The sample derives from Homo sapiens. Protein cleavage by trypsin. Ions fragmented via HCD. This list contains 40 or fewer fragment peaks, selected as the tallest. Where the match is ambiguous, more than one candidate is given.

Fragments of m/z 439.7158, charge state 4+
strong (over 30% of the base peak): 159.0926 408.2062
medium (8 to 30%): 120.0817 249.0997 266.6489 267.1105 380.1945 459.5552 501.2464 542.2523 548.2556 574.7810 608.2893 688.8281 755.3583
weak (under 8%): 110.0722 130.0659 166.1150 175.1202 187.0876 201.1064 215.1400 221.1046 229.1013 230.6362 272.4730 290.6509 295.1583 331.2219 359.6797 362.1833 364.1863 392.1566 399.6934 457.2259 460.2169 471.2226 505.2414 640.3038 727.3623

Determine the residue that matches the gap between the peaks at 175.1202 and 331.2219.
A gap of 156.1017 fits arginine (R), residue mass 156.1011.

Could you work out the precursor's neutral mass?
1754.834 Da, found by subtracting 1.00728 from the m/z and multiplying the difference by 4.

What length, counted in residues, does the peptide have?
13 residues in total.

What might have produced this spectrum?
LEHPMFWPEEERR 99%

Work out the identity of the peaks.
408.21: y6++
159.09: imm W
688.83: y10++
755.36: b6
574.78: y8++
501.25: y7++
380.19: b3
267.11: internal-EH
249.10: internal-EH-H2O
120.08: imm F
548.26: y12+++
459.56: y10+++
608.29: b5
110.07: imm H
272.47: y6+++
230.64: y3++
331.22: y2
640.30: y9++
727.36: a6
175.12: y1
295.16: y4++
359.68: y5++
505.24: y11+++
399.69: y6-NH3++
166.12: y2++
471.22: b7++
201.11: internal-PM-CO
229.10: internal-PM
215.14: a2
362.18: b3-H2O

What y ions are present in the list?
y1, y2, y3, y4, y5, y6, y7, y8, y9, y10, y11 and y12.